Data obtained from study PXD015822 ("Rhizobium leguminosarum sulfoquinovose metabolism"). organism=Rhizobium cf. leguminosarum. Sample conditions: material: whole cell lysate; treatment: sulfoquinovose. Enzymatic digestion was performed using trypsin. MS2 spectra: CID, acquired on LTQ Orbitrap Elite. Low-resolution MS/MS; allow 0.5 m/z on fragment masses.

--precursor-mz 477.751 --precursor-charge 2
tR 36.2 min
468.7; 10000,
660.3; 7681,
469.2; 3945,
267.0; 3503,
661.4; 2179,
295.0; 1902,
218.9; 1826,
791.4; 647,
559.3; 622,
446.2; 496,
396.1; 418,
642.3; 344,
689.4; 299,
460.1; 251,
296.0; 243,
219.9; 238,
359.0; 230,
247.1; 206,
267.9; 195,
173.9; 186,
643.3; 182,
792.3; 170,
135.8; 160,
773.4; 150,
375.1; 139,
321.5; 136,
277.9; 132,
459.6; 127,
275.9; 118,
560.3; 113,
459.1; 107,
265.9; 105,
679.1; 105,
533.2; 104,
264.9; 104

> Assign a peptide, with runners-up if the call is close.
1. YMTIAVEK, very strong

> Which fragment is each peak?
375.1 → y3
446.2 → y4
559.3 → y5
660.3 → y6
791.4 → y7
295.0 → b2
396.1 → b3
642.3 → y6-H2O
267.0 → a2
468.7 → parent-H2O^2+
560.3 → y5 iso1
661.4 → y6 iso1
792.3 → y7 iso1